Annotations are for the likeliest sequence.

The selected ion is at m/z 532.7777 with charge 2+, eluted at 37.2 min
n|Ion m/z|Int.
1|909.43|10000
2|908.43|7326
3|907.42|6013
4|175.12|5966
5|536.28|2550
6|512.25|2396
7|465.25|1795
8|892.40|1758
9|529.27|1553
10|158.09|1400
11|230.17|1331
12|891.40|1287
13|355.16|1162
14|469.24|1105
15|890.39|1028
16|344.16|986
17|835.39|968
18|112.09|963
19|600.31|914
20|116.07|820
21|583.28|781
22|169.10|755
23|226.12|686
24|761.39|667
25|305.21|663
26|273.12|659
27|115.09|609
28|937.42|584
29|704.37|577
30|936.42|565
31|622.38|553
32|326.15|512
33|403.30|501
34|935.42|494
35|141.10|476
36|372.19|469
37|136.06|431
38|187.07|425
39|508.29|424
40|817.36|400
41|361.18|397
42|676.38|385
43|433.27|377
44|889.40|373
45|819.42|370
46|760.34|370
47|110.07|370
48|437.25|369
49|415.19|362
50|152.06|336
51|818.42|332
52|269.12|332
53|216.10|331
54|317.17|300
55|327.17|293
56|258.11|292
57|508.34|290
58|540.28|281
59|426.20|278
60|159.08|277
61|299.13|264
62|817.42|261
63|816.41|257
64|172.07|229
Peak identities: 175.12 is y1+; 361.18 is y3+; 529.27 is y5+; 600.31 is y6+; 465.25 is b1+; 536.28 is b2+; 704.37 is b4+; 761.39 is b5+; 158.09 is y1-NH3+; 344.16 is y3-NH3+; 415.19 is y4-NH3+; 512.25 is y5-NH3+; 583.28 is y6-NH3+; 437.25 is a1+; 508.29 is a2+; 676.38 is a4+; 226.12 is int PAG; 258.11 is int AGE; 355.16 is int PAGE; 112.09 is imm R-NH3; 305.21 is tag ion
Rank 1: (tmtpro)-C(cam)APAGER
How sure: 0.99
Runners-up: none in contention
Modified residues: a TMTpro tag on the N-terminus and carbamidomethylation on C1 | Elemental formula: C37[13C]7H74N12[15N]2O14S | Theoretical neutral mass: 1063.5405 Da | Bonds covered: 5 of 6 | Neutral mass: 1063.541 Da

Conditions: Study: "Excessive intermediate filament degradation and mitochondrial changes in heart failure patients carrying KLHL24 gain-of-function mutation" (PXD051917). organism=Homo sapiens. Proteolysis was carried out with trypsin. Fragmentation by HCD; spectra measured on Orbitrap Exploris 480.